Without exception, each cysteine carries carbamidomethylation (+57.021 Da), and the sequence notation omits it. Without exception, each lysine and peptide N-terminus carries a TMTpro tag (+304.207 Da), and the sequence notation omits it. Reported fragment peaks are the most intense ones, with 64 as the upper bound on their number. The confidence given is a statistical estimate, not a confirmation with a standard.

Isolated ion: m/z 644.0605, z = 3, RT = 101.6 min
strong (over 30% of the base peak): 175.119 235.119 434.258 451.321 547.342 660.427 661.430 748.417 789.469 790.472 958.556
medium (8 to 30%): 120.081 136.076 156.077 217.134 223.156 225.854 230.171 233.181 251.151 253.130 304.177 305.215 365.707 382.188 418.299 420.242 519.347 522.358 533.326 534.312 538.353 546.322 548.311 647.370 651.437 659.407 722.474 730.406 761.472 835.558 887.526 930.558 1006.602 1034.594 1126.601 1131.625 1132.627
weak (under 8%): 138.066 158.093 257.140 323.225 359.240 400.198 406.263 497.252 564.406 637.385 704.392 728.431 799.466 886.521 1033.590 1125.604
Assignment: DLNTPLHLAISK
Certainty: near certain, 99%
Formula: C75[13C]14H150N18[15N]4O24; Monoisotopic mass: 1929.1544 Da; Precursor mass error: +2.7 ppm; Explained intensity: 26%; Backbone bonds with an ion: 10 of 11; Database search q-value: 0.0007; Precursor neutral mass: 1929.160 Da; Order not fixed by the main ion series: P5-L6
Peak labels:
  305.215 whole tag
  420.242 b1
  451.321 y1
  533.326 b2
  538.353 y2
  548.311 b7^2
  647.370 b3
  651.437 y3
  722.474 y4
  730.406 b4-18
  748.417 b4
  835.558 y5
  930.558 a6
  958.556 b6

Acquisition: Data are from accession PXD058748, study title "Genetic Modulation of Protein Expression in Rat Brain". The sample analysed here came from Rattus norvegicus. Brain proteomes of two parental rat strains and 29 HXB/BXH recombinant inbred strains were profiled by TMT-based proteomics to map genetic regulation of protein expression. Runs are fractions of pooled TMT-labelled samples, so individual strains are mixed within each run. Recorded for this sample: material: whole brain. Cleavage enzyme: trypsin. Mass spectrometer Orbitrap Fusion, fragmentation HCD.